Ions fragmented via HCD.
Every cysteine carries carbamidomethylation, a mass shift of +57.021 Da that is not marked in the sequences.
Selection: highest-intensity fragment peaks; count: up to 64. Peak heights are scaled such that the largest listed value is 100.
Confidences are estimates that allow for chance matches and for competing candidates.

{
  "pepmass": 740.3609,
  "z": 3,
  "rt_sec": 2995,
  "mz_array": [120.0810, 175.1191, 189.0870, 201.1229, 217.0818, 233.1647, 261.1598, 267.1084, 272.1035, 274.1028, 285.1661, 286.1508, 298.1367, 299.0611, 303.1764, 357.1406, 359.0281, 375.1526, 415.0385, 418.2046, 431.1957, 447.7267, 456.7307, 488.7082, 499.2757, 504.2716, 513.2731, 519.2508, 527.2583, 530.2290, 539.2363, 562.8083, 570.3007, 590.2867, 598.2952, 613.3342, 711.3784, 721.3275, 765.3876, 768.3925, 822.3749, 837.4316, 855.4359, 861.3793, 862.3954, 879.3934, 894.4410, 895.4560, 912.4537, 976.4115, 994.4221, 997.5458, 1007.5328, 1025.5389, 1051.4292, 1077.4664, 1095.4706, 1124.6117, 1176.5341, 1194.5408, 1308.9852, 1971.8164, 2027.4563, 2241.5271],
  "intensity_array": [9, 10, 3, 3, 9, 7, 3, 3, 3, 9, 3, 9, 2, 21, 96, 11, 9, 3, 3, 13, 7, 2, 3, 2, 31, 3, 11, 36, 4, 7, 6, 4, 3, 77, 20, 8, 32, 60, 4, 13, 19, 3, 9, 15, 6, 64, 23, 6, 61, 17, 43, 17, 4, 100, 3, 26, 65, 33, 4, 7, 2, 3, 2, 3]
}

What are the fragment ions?
175.1191 [y1+] | 303.1764 [y2+] | 418.2046 [y3+] | 519.2508 [y4+] | 590.2867 [y5+] | 721.3275 [y6+] | 822.3749 [y7+] | 879.3934 [y8+] | 994.4221 [y9+] | 1095.4706 [y10+] | 1194.5408 [y11+] | 261.1598 [b2+] | 527.2583 [b4+] | 598.2952 [b5+] | 711.3784 [b6+] | 768.3925 [b7+] | 855.4359 [b8+] | 912.4537 [b9+] | 456.7307 [b9++] | 1025.5389 [b10+] | 513.2731 [b10++] | 1124.6117 [b11+] | 562.8083 [b11++] | 613.3342 [b12++] | 285.1661 [y2-H2O+] | 286.1508 [y2-NH3+] | 861.3793 [y8-H2O+] | 431.1957 [y8-H2O++] | 976.4115 [y9-H2O+] | 488.7082 [y9-H2O++] | 1077.4664 [y10-H2O+] | 539.2363 [y10-H2O++] | 1176.5341 [y11-H2O+] | 837.4316 [b8-H2O+] | 894.4410 [b9-H2O+] | 447.7267 [b9-H2O++] | 1007.5328 [b10-H2O+] | 504.2716 [b10-H2O++] | 233.1647 [a2+] | 570.3007 [a5+] | 997.5458 [a10+] | 189.0870 [int(TD-CO)] | 201.1229 [int(VT)] | 217.0818 [int(TD)] | 267.1084 [int(EH)] | 274.1028 [int(TDG)] | 375.1526 [int(TDGT)] | 120.0810 [imm. F]

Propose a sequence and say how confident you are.
FLEHALGSGLVTDGTMATDQR
Posterior probability: 0.99
Runners-up: none close

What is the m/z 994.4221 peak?
At m/z 994.4221: y9+, corresponding to the last 9 residues (DGTMATDQR), charge 1+.